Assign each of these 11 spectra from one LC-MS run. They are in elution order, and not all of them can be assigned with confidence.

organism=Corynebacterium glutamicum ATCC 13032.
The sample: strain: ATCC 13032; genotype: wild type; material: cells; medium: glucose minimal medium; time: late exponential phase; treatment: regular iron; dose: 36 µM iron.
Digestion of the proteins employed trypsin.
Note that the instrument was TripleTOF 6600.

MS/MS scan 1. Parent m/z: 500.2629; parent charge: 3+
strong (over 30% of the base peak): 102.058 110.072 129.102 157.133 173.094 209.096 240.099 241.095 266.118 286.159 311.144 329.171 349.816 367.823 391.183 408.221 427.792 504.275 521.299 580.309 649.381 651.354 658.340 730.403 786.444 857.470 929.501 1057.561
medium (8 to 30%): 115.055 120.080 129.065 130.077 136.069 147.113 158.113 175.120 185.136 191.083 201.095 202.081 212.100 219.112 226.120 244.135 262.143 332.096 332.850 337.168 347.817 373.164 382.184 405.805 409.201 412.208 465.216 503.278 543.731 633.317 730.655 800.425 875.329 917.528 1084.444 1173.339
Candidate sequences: unassigned

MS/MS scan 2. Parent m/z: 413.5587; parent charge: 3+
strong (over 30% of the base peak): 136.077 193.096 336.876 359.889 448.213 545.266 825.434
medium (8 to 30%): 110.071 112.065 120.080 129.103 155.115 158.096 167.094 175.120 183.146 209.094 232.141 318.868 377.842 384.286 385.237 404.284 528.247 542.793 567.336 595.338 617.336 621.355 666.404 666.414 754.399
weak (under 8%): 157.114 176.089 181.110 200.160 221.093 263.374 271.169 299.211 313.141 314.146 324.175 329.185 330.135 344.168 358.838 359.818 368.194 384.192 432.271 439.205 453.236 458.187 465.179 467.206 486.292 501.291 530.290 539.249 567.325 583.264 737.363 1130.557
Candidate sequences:
- RKFYVPSEGR [near certain]
PTMs: none
Monoisotopic mass: 1237.6568 Da
Error: -2.0 ppm
Protein match: Large ribosomal subunit protein bL28 (rpmB, Q8NS15)
Interpreted peaks: 120.080: Imm-F | 136.077: Imm-Y | 158.096: y1-NH3 | 175.120: y1 | 232.141: y2 | 404.284: a3 | 432.271: b3 | 448.213: y4 | 528.247: y5-NH3 | 545.266: y5 | 595.338: b4

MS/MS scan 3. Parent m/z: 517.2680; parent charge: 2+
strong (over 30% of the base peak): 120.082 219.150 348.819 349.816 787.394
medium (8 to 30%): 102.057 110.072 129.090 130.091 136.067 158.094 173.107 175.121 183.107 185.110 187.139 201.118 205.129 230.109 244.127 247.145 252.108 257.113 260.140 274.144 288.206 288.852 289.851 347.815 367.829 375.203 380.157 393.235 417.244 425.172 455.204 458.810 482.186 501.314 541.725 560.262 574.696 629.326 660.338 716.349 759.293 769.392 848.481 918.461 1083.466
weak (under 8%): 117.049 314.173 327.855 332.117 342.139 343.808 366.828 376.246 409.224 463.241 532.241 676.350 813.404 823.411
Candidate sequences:
- FVASPDELR [near certain]
PTMs: none
Monoisotopic mass: 1032.5240 Da
Error: -2.5 ppm
Protein match: Pyruvate carboxylase (Cgl0689, H7C7K2)
Interpreted peaks: 102.057: Imm-E | 120.082: Imm-F | 158.094: y1-NH3 | 175.121: y1 | 219.150: a2 | 247.145: b2 | 288.206: y2 | 417.244: y3 | 629.326: y5 | 716.349: y6 | 769.392: y7-H2O | 787.394: y7

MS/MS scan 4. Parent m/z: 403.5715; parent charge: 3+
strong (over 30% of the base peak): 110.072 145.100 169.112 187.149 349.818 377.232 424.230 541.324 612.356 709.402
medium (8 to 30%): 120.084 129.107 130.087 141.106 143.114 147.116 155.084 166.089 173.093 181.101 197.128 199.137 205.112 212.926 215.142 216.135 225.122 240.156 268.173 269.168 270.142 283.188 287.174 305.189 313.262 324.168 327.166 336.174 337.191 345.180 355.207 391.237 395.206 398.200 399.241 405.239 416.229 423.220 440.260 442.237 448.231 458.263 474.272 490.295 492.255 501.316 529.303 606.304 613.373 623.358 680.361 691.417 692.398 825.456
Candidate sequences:
- ATLTLPAVHSAK [very likely]
PTMs: none
Monoisotopic mass: 1207.6925 Da
Error: +0.2 ppm
Protein match: 6-phosphogluconolactonase (pgl, Q8NQ61)
Interpreted peaks: 110.072: Imm-H | 130.087: y1-NH3 | 145.100: a2 | 147.116: y1 | 155.084: b2-H2O | 173.093: b2 | 287.174: y3-H2O | 305.189: y3 | 324.168: int(VHS) | 355.207: y7++ | 395.206: int(AVHS) | 424.230: y4-H2O | 442.237: y4 | 612.356: y6 | 709.402: y7

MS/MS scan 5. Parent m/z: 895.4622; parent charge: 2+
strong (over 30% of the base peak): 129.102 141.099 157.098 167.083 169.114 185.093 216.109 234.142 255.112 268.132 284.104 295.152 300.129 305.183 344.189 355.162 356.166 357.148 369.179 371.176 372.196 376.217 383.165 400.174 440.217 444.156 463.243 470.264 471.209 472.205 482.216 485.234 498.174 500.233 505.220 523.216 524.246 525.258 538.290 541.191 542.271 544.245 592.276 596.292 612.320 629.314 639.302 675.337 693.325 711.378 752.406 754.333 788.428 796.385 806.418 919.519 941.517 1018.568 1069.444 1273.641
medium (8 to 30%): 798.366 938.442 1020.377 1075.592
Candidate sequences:
- (+42.01)-TAPSTNTGVILTESAASK [near certain]
PTMs: acetylation on the N-terminus
Monoisotopic mass: 1788.9105 Da
Error: -0.4 ppm
Protein match: Uncharacterized ACR (Cgl2197, Q79VE6)
Interpreted peaks: 129.102: y1-H2O | 234.142: y2 | 305.183: y3 | 376.217: y4 | 463.243: y5 | 482.216: b5-H2O | 500.233: b5 | 538.290: y11++ | 675.337: y7-H2O | 693.325: y7 | 754.333: b8-H2O | 788.428: y16++ | 806.418: y8 | 919.519: y9 | 1018.568: y10 | 1075.592: y11 | 1273.641: y13-NH3

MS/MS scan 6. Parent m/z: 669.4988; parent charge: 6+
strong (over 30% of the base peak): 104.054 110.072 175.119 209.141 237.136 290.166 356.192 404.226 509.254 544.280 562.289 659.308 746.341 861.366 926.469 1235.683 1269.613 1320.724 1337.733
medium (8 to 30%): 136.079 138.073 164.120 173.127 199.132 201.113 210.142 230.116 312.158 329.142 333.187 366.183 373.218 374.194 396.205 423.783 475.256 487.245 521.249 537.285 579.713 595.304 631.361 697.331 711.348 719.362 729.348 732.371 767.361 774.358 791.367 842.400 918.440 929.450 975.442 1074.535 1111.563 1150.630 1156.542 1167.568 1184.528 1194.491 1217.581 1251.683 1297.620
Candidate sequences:
- HVANSAPERGAESGGIVTQEAPIHVSNVMVIDSDGNPTR [toss-up]
Interpreted peaks: 104.054: Imm-M | 110.072: Imm-H | 175.119: y1 | 209.141: a2 | 210.142: a2 M+1 | 237.136: b2 | 290.166: b3-H2O | 329.142: int(QEA) | 356.192: y3-NH3 | 373.218: y3 | 509.254: b5 | 544.280: y5 | 659.308: y6 | 746.341: y7 | 767.361: b16++ | 861.366: y8 | 918.440: y17-H2O++

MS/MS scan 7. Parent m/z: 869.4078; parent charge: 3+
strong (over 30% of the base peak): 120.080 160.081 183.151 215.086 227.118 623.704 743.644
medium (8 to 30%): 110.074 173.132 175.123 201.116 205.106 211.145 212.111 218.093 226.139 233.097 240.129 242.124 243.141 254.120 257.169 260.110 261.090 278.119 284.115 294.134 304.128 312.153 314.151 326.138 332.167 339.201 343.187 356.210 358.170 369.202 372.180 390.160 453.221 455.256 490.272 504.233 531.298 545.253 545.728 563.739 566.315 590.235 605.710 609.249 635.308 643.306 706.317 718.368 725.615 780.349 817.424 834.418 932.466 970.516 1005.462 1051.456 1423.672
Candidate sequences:
- MTVASATSFSLSPEYAEKMNNEAK [toss-up]
Interpreted peaks: 120.080: Imm-F | 205.106: a2 | 215.086: b2-H2O | 233.097: b2 | 314.151: b3-H2O | 332.167: b3 | 706.317: y6 | 834.418: y7 | 1423.672: y12

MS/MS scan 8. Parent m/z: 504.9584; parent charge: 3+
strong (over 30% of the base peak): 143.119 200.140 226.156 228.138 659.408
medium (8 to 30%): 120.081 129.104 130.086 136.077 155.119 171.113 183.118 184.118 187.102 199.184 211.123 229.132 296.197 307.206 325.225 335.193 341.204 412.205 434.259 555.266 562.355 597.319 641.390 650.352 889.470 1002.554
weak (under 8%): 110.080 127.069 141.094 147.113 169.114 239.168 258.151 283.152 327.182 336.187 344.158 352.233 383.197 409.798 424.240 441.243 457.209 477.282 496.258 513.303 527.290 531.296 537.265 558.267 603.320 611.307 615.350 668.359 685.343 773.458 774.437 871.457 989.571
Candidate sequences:
- GIINLLDDPKVSTK [near certain]
PTMs: none
Monoisotopic mass: 1511.8559 Da
Error: -1.7 ppm
Protein match: Tryptophan--tRNA ligase (trpS, Q8NSJ4)
Interpreted peaks: 129.104: y1-H2O | 130.086: y1-NH3 | 143.119: a2 | 147.113: y1 | 171.113: b2 | 325.225: int(PKV) | 335.193: y3 | 434.259: y4 | 513.303: int(PKVST) | 531.296: b10-H2O++ | 562.355: y5 | 615.350: y11++ | 641.390: y6-H2O | 659.408: y6 | 774.437: y7 | 871.457: y8-H2O | 889.470: y8 | 1002.554: y9

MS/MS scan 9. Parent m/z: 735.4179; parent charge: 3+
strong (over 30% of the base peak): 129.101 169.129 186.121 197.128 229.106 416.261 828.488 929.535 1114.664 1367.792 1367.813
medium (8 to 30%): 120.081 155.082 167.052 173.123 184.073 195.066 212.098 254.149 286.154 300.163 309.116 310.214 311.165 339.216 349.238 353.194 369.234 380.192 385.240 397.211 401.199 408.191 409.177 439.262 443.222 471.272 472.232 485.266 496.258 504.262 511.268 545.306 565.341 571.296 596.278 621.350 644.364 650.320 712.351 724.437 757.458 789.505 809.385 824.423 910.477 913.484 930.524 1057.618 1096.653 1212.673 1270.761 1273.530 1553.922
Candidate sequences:
- NNPVLIGEPGVGKTAIVEGLAR [very likely]
PTMs: none
Monoisotopic mass: 2203.2325 Da
Error: -0.3 ppm
Protein match: Chaperone protein ClpB (clpB, P53532)
Interpreted peaks: 254.149: int(PGV) | 309.116: b3-NH3 | 310.214: int(PVL) | 408.191: b4-NH3 | 416.261: y4 | 439.262: int(PGVGK) | 545.306: y5 | 644.364: y6 | 757.458: y7 | 828.488: y8 | 929.535: y9 | 1057.618: y10 | 1096.653: y11-H2O | 1114.664: y11 | 1270.761: y13 | 1367.792: y14

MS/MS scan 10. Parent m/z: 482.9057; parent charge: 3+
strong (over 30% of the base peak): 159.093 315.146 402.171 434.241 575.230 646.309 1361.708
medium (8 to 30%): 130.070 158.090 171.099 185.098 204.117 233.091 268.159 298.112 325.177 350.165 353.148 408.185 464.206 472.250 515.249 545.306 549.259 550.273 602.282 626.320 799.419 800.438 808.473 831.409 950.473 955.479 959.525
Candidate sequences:
- MEWQIIPDASTR [very likely]
PTMs: none
Monoisotopic mass: 1445.6973 Da
Error: -1.4 ppm
Protein match: ABC-type transporter, periplasmic component (Cgl2652, Q8NMC6)
Interpreted peaks: 158.090: y1-NH3 | 159.093: Imm-W | 233.091: a2 | 315.146: y6-NH3++ | 434.241: y4 | 549.259: y5 | 575.230: b4 | 646.309: y6

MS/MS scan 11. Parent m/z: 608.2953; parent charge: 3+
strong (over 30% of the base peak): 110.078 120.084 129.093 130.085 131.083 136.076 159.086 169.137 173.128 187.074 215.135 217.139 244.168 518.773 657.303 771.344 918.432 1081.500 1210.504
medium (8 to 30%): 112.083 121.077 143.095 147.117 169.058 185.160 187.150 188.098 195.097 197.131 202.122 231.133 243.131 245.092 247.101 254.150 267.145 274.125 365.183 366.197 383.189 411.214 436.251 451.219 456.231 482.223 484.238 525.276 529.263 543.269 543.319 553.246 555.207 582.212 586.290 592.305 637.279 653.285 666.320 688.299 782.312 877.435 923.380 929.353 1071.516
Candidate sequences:
- EGLTVLEYFNNSHGSR [near certain]
PTMs: none
Monoisotopic mass: 1821.8646 Da
Error: -0.3 ppm
Protein match: DNA-directed RNA polymerase subunit beta' (rpoC, Q8NT25)
Interpreted peaks: 120.084: Imm-F | 136.076: Imm-Y | 169.058: b2-H2O | 187.074: b2 | 383.189: b4-H2O | 456.231: y4 | 543.269: y5 | 657.303: y6 | 771.344: y7 | 918.432: y8 | 1081.500: y9 | 1210.504: y10